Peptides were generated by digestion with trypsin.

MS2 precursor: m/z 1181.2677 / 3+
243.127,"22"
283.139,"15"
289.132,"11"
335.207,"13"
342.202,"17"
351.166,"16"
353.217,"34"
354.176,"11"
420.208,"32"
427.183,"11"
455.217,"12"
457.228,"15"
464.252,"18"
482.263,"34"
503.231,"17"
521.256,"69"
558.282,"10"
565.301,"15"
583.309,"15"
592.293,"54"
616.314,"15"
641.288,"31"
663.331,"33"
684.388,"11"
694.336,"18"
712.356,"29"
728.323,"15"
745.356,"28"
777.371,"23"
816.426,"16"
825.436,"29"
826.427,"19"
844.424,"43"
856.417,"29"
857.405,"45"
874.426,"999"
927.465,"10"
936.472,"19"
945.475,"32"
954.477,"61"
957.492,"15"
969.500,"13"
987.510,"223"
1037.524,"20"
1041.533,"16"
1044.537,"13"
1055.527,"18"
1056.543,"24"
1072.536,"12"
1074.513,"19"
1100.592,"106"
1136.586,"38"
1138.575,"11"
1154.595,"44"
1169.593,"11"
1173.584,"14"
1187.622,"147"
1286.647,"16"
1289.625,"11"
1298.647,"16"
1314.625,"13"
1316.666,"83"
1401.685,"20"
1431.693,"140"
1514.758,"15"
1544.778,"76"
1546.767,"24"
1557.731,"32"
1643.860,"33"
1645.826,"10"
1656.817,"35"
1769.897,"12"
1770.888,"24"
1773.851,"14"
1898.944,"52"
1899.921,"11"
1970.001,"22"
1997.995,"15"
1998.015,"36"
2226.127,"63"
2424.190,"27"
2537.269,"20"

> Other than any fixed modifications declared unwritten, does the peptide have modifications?
Yes, specifically cyclisation to pyroglutamate on the N-terminus and carbamidomethylation on C11.

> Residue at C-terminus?
K (lysine).

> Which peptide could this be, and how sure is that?
1) [Gln->pyro-Glu]-QKIETELETVC[Carbamidomethyl]KDVLEVLDESLIPNAATGESK (secure)

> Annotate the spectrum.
{"y(4)": 420.208, "y(5)": 521.256, "y(6)": 592.293, "y(7)": 663.331, "y(8)": 777.371, "y(9)": 874.426, "y(10)": 987.510, "y(11)": 1100.592, "y(12)": 1187.622, "y(13)": 1316.666, "y(14)": 1431.693, "y(15)": 1544.778, "y(16)": 1643.860, "b(3)": 353.217, "b(4)": 482.263, "b(5)": 583.309, "b(6)": 712.356, "b(7)": 825.436, "b(8)": 954.477, "b(9)": 1055.527, "b(10)": 1154.595, "b(11)": 1314.625, "b(13)": 1557.731, "b(14)": 1656.817, "b(15)": 1769.897, "b(16)": 1898.944, "b(17)": 1998.015, "b(19)": 2226.127, "y(9)-H2O": 856.417, "y(9)-NH3": 857.405, "y(10)-H2O": 969.500, "y(13)-H2O": 1298.647, "y(20)-H2O^2+": 1041.533, "b(3)-H2O": 335.207, "b(4)-H2O": 464.252, "b(5)-H2O": 565.301, "b(6)-H2O": 694.336, "b(8)-H2O": 936.472, "b(9)-H2O": 1037.524, "b(10)-H2O": 1136.586, "b(21)-H2O": 2424.190, "b(22)-H2O": 2537.269, "b(30)-H2O^2+": 1645.826, "internal-PNA": 283.139, "internal-C[Carbamidomethyl]K": 289.132, "internal-VLE": 342.202, "internal-PNAA": 354.176, "internal-DVLE": 457.228, "internal-VC[Carbamidomethyl]KD": 503.231, "b(15) M+1": 1770.888}

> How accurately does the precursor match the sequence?
The error is +1.6 ppm, given a calculated m/z of 1181.2658.

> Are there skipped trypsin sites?
2 missed, following K2 and K12.

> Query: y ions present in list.
y4, y5, y6, y7, y8, y9, y10, y11, y12, y13, y14, y15 and y16.